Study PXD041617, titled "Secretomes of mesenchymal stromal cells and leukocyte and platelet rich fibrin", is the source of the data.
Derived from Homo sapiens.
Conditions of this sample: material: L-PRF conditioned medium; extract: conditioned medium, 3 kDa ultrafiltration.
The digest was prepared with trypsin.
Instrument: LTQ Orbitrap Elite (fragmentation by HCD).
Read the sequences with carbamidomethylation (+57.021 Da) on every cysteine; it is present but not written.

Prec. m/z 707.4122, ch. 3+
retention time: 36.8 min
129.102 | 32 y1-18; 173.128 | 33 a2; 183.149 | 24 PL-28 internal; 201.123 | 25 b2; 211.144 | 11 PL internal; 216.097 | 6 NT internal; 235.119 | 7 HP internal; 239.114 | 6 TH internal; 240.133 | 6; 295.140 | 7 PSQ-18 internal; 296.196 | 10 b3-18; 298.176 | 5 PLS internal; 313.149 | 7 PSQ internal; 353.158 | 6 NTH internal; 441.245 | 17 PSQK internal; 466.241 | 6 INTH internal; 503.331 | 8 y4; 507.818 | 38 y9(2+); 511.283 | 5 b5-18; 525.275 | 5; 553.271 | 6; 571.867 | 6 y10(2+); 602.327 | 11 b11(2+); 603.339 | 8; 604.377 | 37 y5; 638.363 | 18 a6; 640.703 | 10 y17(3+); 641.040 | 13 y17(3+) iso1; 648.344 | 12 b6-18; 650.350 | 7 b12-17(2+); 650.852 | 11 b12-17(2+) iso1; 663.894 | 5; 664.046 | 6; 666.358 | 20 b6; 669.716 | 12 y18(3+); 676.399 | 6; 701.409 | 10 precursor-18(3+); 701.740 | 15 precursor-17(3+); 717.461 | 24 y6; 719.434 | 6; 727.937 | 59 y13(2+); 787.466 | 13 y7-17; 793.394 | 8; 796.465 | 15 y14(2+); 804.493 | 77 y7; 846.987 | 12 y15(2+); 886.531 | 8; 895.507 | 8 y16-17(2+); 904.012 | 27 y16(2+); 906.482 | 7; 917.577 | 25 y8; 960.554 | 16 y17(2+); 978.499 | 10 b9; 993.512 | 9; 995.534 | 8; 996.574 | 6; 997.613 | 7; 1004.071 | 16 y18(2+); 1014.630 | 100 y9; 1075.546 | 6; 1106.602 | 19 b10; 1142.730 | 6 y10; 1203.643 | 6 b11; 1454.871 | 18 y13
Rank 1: LSINTHPSQKPLSITVRTK
How sure: 99%
Could also be: none found
Modifications: none
Elemental formula: C93H162N28O28
Calculated mass: 2119.2113 Da
Error: +1.6 ppm
Share of listed intensity explained: 89%
Bond coverage: 13 of 18
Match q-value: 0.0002
Protein match: Complement C3 (C3, P01024)
Species: Homo sapiens
Precursor neutral mass: 2119.215 Da